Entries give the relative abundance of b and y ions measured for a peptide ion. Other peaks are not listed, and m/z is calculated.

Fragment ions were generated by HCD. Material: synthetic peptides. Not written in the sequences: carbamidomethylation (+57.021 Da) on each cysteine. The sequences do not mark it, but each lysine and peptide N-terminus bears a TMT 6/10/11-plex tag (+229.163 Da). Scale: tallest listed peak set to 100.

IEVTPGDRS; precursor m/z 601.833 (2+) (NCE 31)
262.15	83	y2+
343.25	41	b1+
472.30	62	b2+
531.25	30	y5+
549.31	53	b8++
571.37	48	b3+
632.30	19	y6+
672.41	100	b4+
731.37	39	y7+
826.49	9	b6+
860.41	76	y8+
941.51	83	b7+

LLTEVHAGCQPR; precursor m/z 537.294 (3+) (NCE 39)
175.12	6	y1+
272.17	10	y2+
343.25	18	b1+
400.23	3	y3+
413.19	40	y7++
456.34	19	b2+
461.78	16	b6++
462.73	5	y8++
497.30	4	b7++
525.81	3	b8++
557.39	22	b3+
560.26	6	y4+
577.77	1	y10++
605.83	2	b9++
617.28	63	y5+
634.31	1	y11++
669.86	1	b10++
686.43	98	b4+
688.32	100	y6+
785.50	45	b5+
825.38	21	y7+
924.45	2	y8+
1053.49	1	y9+
1154.54	1	y10+

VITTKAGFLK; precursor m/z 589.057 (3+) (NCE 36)
329.24	74	b1+
376.28	44	y1+
442.32	32	b2+
489.36	24	y2+
501.34	24	b5++
536.86	16	b6++
543.37	14	b3+
561.38	12	y6++
565.37	21	b7++
611.90	17	y7++
636.43	14	y3+
638.91	28	b8++
644.42	5	b4+
662.42	64	y8++
693.45	38	y4+
695.45	19	b9++
718.97	100	y9++
764.49	34	y5+
1121.74	6	y6+
1323.84	5	y8+
1436.92	6	y9+

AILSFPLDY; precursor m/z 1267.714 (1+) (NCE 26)
301.21	5	b1+
414.29	15	b2+
507.24	10	y4+
527.38	30	b3+
614.41	42	b4+
654.31	5	y5+
761.48	100	b5+
858.53	3	b6+
967.51	1	y8+
971.61	14	b7+
1086.64	51	b8+

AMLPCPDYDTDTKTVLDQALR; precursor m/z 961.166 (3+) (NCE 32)
175.12	30	y1+
301.21	44	b1+
432.25	93	b2+
487.30	78	y4+
545.33	100	b3+
602.33	7	y5+
636.90	4	y9++
687.42	56	y10++
715.41	11	y6+
744.93	4	y11++
795.46	44	y12++
802.42	22	b5+
814.48	7	y7+
852.97	7	y13++
915.53	11	y8+
934.50	33	y14++
983.99	4	b13++
1014.49	19	b7+
1034.51	7	b14++
1040.54	22	y16++
1120.56	7	y17++
1169.08	37	y18++
1198.10	11	b17++
1225.63	7	y19++
1262.13	4	b18++
1292.59	11	b9+
1354.19	7	b20++
1373.83	7	y10+
1508.66	7	b11+
1589.91	4	y12+